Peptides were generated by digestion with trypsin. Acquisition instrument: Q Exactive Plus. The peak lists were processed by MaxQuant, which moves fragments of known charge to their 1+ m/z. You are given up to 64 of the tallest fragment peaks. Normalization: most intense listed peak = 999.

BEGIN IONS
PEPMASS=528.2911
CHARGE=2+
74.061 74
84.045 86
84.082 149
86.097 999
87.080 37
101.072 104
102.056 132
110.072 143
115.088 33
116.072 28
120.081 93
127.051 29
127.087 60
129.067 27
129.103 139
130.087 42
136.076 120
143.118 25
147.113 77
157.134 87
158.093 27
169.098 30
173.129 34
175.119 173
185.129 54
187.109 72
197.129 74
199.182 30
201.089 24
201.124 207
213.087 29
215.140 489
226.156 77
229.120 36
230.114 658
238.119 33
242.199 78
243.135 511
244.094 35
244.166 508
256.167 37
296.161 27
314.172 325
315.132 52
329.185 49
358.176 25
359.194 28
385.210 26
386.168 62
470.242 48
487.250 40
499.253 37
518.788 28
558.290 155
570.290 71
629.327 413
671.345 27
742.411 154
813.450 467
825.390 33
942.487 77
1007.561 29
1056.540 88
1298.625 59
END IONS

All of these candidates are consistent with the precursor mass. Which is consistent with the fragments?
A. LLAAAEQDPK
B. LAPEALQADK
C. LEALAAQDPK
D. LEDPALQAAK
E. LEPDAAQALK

C - LEALAAQDPK. Count of matched b and y ions: 5 for A, 3 for B, 11 for C, 4 for D and 4 for E.

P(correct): 0.99
What each peak is: 147.113 y1, 244.166 y2, 359.194 y3, 487.250 y4, 558.290 y5, 629.327 y6, 742.411 y7, 813.450 y8, 942.487 y9, 243.135 b2, 314.172 b3, 129.103 y1-H2O, 130.087 y1-NH3, 226.156 y2-H2O, 296.161 b3-H2O, 215.140 a2, 157.134 int AL-CO, 185.129 int AL, 201.089 int EA, 213.087 int DP, 244.094 int QD, 256.167 int ALA, 315.132 int AQD, 385.210 int EALA, 386.168 int AAQD, 84.045 Imm-E-H2O, 84.082 Imm-K-NH3, 86.097 Imm-L/I, 101.072 Imm-Q, 102.056 Imm-E